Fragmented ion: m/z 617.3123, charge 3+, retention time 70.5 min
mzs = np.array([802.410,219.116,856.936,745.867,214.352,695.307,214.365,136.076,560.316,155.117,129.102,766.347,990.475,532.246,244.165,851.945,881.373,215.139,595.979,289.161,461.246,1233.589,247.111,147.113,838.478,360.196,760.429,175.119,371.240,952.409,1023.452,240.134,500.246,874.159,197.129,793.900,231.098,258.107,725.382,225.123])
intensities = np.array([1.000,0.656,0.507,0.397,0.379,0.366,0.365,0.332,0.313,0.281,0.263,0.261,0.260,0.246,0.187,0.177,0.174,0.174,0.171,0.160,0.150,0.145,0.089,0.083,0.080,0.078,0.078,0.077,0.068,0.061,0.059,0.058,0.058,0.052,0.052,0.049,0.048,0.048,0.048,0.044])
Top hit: M[Oxidation]VLTRPIAADAYNENR - 0.99
Precursor mass error: -0.1 ppm | Backbone bonds with an ion: 13 of 15 | Precursor neutral mass: 1848.915 Da | Stretches of unproven order: P6-I7, N13-E14
Annotated peaks:
- 136.076: imm. Y
- 175.119: y_1
- 197.129: int. LT-H2O
- 215.139: int. LT
- 219.116: a_2
- 247.111: b_2
- 258.107: int. AAD
- 289.161: y_2
- 360.196: b_3
- 371.240: int. LTR
- 461.246: b_4
- 532.246: y_4
- 595.979: prec-CH4SO+++
- 695.307: y_5
- 745.867: y_13++
- 766.347: y_6
- 793.900: y_14-NH3++
- 802.410: y_14++
- 851.945: y_15++
- 881.373: y_7
- 952.409: y_8
- 1023.452: y_9
- 1233.589: y_11

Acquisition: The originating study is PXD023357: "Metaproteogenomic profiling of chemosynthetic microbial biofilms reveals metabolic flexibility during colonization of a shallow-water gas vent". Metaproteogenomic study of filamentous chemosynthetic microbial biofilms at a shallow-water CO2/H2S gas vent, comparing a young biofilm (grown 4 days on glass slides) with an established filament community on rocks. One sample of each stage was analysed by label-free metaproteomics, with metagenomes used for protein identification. Recorded for this sample: organism: microbial mat metagenome (Epsilon- and Gammaproteobacteria); material: filamentous microbial biofilm; setting: shallow-water marine gas vent, about 3 m depth; extract: total protein, Laemmli buffer and urea, in-gel trypsin digest; method: label-free nanoLC-MS/MS, C18, Q Exactive HF, data-dependent acquisition. Cleavage enzyme: trypsin.